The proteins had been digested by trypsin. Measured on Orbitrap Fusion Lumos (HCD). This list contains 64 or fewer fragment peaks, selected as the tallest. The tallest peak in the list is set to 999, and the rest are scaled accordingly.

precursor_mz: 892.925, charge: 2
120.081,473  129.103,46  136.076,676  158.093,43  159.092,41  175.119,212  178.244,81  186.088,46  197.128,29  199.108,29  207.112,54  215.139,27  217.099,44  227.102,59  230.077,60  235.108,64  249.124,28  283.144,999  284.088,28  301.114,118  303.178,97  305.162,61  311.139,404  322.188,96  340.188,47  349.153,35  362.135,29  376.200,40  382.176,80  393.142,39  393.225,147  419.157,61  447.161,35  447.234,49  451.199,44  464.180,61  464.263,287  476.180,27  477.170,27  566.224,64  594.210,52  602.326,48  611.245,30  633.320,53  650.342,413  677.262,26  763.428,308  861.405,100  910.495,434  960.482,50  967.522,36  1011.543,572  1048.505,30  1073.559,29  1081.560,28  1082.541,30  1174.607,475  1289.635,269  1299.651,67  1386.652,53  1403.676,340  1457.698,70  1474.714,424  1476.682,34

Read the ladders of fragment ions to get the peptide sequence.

Given a precursor m/z of 892.925 and a charge of 2+, the neutral mass equals 1783.835 Da.

y series, C-terminal end first, starting from the mass of water plus a proton (19.018):
y1 175.119: +156.101 = R
y2 322.188: +147.069 = F
y3 393.225: +71.037 = A
y4 464.263: +71.038 = A
y5 650.342: +186.079 = W
y6 763.428: +113.086 = L/I
y7 910.495: +147.067 = F
y8 1011.543: +101.048 = T
y9 1174.607: +163.064 = Y
y10 1289.635: +115.028 = D
y11 1403.676: +114.041 = N
y12 1474.714: +71.038 = A
Going from the last y ion to the whole peptide (MH+): 310.13 = perhaps F + Y (order unknown)

Beginning at a proton (1.007), read the b ions from the N-terminus:
b2 311.139: +310.132 = perhaps F + Y (order unknown)
b3 382.176: +71.037 = A
b5 611.245: +229.069 = perhaps D + N (order unknown)

These singly charged ions give only part of the sequence: [310.132]ANDYTFLWAAFR. Read L as L or I.

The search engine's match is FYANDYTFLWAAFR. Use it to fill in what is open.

The gap of 310.132 is FY, calculated 310.132.
Whole peptide: calculated 1783.836 Da, measured 1783.835.

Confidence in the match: near certain, 99%
Ions assigned:
120.081: imm F
136.076: imm Y
158.093: y1-NH3
159.092: imm W
175.119: y1
186.088: internal AN
207.112: internal YA-CO
230.077: internal ND
235.108: internal YA
249.124: internal TF
283.144: a2
301.114: internal AND
305.162: y2-NH3
311.139: b2
322.188: y2
349.153: internal YAN
376.200: y3-NH3
382.176: b3
393.142: internal NDY
393.225: y3
447.234: y4-NH3
464.180: internal YAND
464.263: y4
611.245: b5
633.320: y5-NH3
650.342: y5
763.428: y6
910.495: y7
1011.543: y8
1174.607: y9
1289.635: y10
1386.652: y11-NH3
1403.676: y11
1457.698: y12-NH3
1474.714: y12
Further peaks fit a co-eluting peptide: GVLDAVNNINAIIAPELVGSDALDQR, 3+, precursor 893.15. Ions: y2 303.178, y5 602.326, y8 861.405, y9 960.482, y10 1073.559, b11 1081.560, y12 1299.651